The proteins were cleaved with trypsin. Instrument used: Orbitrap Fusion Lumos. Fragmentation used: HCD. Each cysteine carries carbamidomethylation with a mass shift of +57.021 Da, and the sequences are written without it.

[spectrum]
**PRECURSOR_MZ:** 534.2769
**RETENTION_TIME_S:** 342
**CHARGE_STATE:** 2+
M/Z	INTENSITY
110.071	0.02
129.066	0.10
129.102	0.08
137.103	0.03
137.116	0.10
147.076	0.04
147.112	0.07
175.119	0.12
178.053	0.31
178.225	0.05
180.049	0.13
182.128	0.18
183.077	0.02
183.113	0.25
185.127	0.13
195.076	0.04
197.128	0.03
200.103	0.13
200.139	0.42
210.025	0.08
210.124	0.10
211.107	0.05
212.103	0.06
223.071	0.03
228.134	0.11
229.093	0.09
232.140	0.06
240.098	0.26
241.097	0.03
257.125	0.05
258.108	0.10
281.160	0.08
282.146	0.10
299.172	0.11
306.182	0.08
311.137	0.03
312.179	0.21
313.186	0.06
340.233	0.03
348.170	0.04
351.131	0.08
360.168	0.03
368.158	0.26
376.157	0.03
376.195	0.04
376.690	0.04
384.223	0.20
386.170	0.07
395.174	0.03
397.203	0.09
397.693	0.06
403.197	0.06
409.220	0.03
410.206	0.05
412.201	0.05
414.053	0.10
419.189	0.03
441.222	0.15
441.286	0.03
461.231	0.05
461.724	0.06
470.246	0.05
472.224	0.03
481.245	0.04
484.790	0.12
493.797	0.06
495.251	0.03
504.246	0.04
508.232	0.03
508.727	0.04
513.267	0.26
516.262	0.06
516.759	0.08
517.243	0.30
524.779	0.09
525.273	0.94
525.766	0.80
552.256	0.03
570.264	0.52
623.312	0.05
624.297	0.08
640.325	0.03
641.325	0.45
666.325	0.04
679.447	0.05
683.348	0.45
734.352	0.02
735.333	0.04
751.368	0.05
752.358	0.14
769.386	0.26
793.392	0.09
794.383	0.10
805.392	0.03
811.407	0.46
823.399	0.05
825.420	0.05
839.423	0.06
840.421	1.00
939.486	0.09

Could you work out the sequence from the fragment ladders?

The 2+ precursor at m/z 534.2769 corresponds to a neutral mass of 1066.539 Da.

y ladder from the C-terminus, baseline water + proton = 19.018:
y1 185.127: +166.109 = R(+10.01)
y2 313.186: +128.059 = Q
y3 384.223: +71.037 = A
y4 513.267: +129.044 = E
y5 641.325: +128.058 = Q
y6 769.386: +128.061 = Q
y7 840.421: +71.035 = A
y8 939.486: +99.065 = V
Whole peptide (MH+) minus the last y ion: 128.06 = Q

Start at 1.007 (a proton) and follow the b series from the N-terminus:
b2 228.134: +227.127 = a gap that fits A + R, or L/I + N, or Q + V (order open)
b3 299.172: +71.038 = A

The peptide in the match is QVAQQEAQR(+10.01), at 1066.539 Da by calculation.

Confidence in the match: 0.99
Peaks accounted for: y1 at 185.127; internal AQ at 200.103; a2 at 200.139; b2-H2O at 210.124; b2-NH3 at 211.107; b2 at 228.134; internal QE-H2O at 240.098; internal QQ at 257.125; internal QE at 258.108; b3-H2O at 281.160; b3-NH3 at 282.146; b3 at 299.172; y2 at 313.186; internal QQE-H2O at 368.158; y6-H2O^2 at 376.195; y3 at 384.223; internal QQE at 386.170; b4-H2O at 409.220; b4-NH3 at 410.206; y7-NH3^2 at 412.201; y8^2 at 470.246; y4-H2O at 495.251; y4 at 513.267; prec-H2O^2 at 525.273; prec-NH3^2 at 525.766; y5-H2O at 623.312; y5-NH3 at 624.297; y5 at 641.325; b6-H2O at 666.325; y6-H2O at 751.368; y6-NH3 at 752.358; y6 at 769.386; y7-NH3 at 823.399; y7 at 840.421; y8 at 939.486